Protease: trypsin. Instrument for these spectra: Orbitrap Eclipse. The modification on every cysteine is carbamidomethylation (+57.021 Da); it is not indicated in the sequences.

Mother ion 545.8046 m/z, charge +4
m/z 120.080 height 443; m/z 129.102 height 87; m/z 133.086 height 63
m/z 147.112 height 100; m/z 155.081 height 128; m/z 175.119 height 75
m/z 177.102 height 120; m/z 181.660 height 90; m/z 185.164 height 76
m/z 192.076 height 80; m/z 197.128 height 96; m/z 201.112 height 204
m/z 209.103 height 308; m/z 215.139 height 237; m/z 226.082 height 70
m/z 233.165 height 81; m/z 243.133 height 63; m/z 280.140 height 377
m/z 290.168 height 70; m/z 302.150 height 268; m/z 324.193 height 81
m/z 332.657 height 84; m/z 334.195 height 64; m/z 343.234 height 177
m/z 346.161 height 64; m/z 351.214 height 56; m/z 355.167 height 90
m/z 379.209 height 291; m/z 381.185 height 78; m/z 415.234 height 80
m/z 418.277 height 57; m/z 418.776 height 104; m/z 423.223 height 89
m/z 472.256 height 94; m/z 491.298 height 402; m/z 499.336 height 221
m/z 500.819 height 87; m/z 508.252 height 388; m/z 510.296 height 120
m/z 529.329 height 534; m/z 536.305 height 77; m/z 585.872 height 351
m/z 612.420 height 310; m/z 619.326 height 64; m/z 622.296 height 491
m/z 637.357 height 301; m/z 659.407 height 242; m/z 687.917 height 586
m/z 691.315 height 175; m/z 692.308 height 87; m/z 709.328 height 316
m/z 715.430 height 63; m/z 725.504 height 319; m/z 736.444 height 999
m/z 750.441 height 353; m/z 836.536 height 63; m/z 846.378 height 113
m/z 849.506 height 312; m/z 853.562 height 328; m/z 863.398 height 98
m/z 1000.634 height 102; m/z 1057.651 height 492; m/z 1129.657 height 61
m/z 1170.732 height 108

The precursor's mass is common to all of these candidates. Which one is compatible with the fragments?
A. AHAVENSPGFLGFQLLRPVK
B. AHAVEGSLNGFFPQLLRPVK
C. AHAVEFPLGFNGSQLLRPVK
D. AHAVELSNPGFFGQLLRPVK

A, i.e. AHAVENSPGFLGFQLLRPVK. b and y ions matched in the spectrum: 24 for A, 11 for B, 10 for C and 12 for D.

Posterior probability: 99%
Fragment annotation: immonium F 120.080; y1-H2O 129.102; y1 147.112; int PG 155.081; int PV 197.128; b2 209.103; b3 280.140; int PGF 302.150; y3 343.234; b7-H2O(2+) 346.161; a4 351.214; b7(2+) 355.167; b4 379.209; int PGFL 415.234; y7-NH3(2+) 418.776; int PGFLG 472.256; y13(3+) 491.298; y4 499.336; y8(2+) 500.819; b5 508.252; y9(2+) 529.329; y10(2+) 585.872; y5 612.420; int PGFLGF 619.326; b6 622.296; y11(2+) 659.407; y12(2+) 687.917; b7-H2O 691.315; b7 709.328; y6 725.504; y13(2+) 736.444; y7-NH3 836.536; b9-NH3 846.378; y7 853.562; b9 863.398; y8 1000.634; y9 1057.651; y10 1170.732
Likely interfering peptide: EIVLTLFEK, 2+, precursor 546.32. Ions: b2 243.133; y3 423.223; y4 536.305; y5 637.357; y6 750.441; y7 849.506